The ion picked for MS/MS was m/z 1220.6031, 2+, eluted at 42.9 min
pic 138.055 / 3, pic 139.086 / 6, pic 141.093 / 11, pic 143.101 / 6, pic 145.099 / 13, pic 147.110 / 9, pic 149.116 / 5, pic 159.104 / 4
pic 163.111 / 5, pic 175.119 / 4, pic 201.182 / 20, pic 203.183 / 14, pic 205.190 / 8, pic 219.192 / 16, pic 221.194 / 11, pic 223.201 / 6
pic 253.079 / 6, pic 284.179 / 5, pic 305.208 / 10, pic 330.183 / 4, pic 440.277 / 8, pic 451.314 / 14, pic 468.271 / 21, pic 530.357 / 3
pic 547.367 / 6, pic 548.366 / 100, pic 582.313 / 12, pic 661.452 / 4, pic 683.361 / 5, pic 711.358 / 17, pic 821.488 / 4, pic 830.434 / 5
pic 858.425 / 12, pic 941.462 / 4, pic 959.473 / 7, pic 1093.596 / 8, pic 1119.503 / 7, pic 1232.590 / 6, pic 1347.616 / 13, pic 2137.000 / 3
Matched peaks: y1 +K(itraq8) = 451.31; y2 +P = 548.37; y3 +I = 661.45; y4 +C(cam) = 821.49; y7 +GSQ = 1093.60; b1 +(itraq8)-Y = 468.27; b2 +N = 582.31; b3 +E = 711.36; b4 +F = 858.43; b5 +T = 959.47; b6 +C(cam) = 1119.50; b7 +L = 1232.59; b8 +N(deam) = 1347.62; y2-H2O = 530.36; b5-H2O = 941.46; a1 = 440.28; a3 = 683.36; a4 = 830.43
First choice: (itraq8)-YNEFTC(cam)LN(deam)GSQC(cam)IPK(itraq8)
Match confidence: 99%
Lower-ranked matches: n/a
Formula: C92[13C]14H166N26[15N]2O33S2
Calculated mass: 2439.2024 Da
Precursor mass error: -4.4 ppm
Matched intensity: 59%
Cleavages seen: 12 of 14
Measured neutral mass: 2439.192 Da
Order not fixed by the main ion series: G9-Q11

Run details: Species: Penaeus vannamei. Experimental condition: material: hepatopancreas; treatment: white spot syndrome virus infection; time: 12 h post infection. Peptides were generated by digestion with trypsin. Which instrument? Q Exactive HF.